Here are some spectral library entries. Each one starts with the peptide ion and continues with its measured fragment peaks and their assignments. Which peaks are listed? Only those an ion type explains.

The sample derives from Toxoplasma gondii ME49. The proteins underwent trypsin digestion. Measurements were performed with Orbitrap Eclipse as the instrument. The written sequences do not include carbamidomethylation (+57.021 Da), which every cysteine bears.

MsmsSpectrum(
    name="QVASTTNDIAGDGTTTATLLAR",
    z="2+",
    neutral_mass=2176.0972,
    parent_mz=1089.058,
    MZ=[175.1190, 200.1393, 210.1238, 211.1078, 228.1345, 246.1564, 281.1613, 282.1457, 299.1718, 331.1255, 343.1616, 359.2411, 368.1939, 369.1778, 432.1743, 469.2425, 472.3251, 573.3733, 644.4107, 685.3168, 745.4575, 799.3585, 800.3460, 817.3699, 846.5049, 912.4415, 947.5505, 986.5629, 1004.5747, 1080.0508, 1119.6001, 1155.5306, 1158.6085, 1176.6219, 1229.6521, 1247.6605, 1360.7437, 1475.7704, 1572.7903, 1589.8119, 1672.8531, 1690.8571, 1791.9012, 1878.9368, 1949.9734],
    I=[0.074, 0.160, 0.051, 0.022, 0.107, 0.060, 0.065, 0.070, 0.087, 0.046, 0.036, 0.069, 0.036, 0.034, 0.050, 0.022, 0.052, 0.080, 0.071, 0.022, 0.066, 0.068, 0.063, 0.034, 0.094, 0.026, 0.051, 0.023, 0.589, 0.182, 0.137, 0.027, 0.043, 0.738, 0.062, 1.000, 0.337, 0.214, 0.025, 0.256, 0.023, 0.214, 0.108, 0.128, 0.114],
    annotation=["y1+", "a2+", "b2-H2O+", "b2-NH3+", "b2+", "y2+", "b3-H2O+", "b3-NH3+", "b3+", "internal TND", "internal NDI", "y3+", "b4-H2O+", "b4-NH3+", "internal TTND", "b5-H2O+", "y4+", "y5+", "y6+", "b7-NH3+", "y7+", "b8-H2O+", "b8-NH3+", "b8+", "y8+", "b9-H2O+", "y9+", "y10-H2O+", "y10+", "precursor-H2O++", "y11+", "b12-H2O+", "y12-H2O+", "y12+", "y13-H2O+", "y13+", "y14+", "y15+", "y16-NH3+", "y16+", "y17-H2O+", "y17+", "y18+", "y19+", "y20+"]
)
Confidence: 0.99

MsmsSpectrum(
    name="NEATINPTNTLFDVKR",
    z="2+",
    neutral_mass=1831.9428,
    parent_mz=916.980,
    MZ=[120.0806, 175.1188, 216.0984, 244.0934, 315.1306, 398.1672, 402.2816, 416.1778, 511.2573, 595.8353, 625.2896, 992.5447, 1190.6525, 1287.6813, 1304.7007, 1417.7672],
    I=[0.053, 0.146, 0.091, 0.257, 0.190, 0.251, 0.074, 0.194, 0.111, 0.086, 0.068, 0.094, 1.000, 0.126, 0.697, 0.223],
    annotation=["F immonium", "y1+", "a2+", "b2+", "b3+", "b4-H2O+", "y3+", "b4+", "b5-H2O+", "y10++", "b6-H2O+", "y8+", "y10+", "y11-NH3+", "y11+", "y12+"]
)
Confidence: 0.99

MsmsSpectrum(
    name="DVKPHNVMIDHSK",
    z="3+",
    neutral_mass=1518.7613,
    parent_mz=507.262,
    MZ=[110.0708, 129.1018, 130.0857, 147.1127, 187.1075, 215.1019, 225.0984, 234.1449, 235.1185, 252.1098, 289.1592, 346.1802, 353.1916, 363.2135, 371.2047, 395.7152, 448.2310, 468.9188, 477.2578, 486.2338, 501.2617, 540.7689, 577.3101, 580.2878, 581.3024, 589.2951, 599.3179, 644.3354, 653.3423, 691.3618, 712.3406, 730.3569, 790.4152, 829.4289, 943.4748, 1080.5387],
    I=[0.352, 1.000, 0.137, 0.195, 0.944, 0.100, 0.162, 0.277, 0.393, 0.105, 0.235, 0.854, 0.117, 0.110, 0.457, 0.173, 0.103, 0.111, 0.176, 0.219, 0.132, 0.449, 0.573, 0.202, 0.103, 0.598, 0.441, 0.151, 0.337, 0.120, 0.183, 0.834, 0.103, 0.361, 0.380, 0.112],
    annotation=["H immonium", "y1-H2O+", "y1-NH3+", "y1+", "a2+", "b2+", "internal HS", "y2+", "internal PH", "internal HN", "b5++", "b6++", "y3-H2O+", "internal KPH", "y3+", "b7++", "internal PHNV", "y12+++", "internal KPHN", "y4+", "precursor-H2O+++", "y9++", "b5+", "y10-H2O++", "y5-H2O+", "y10++", "y5+", "y11-H2O++", "y11++", "b6+", "y6-H2O+", "y6+", "b7+", "y7+", "y8+", "y9+"]
)
Confidence: 0.99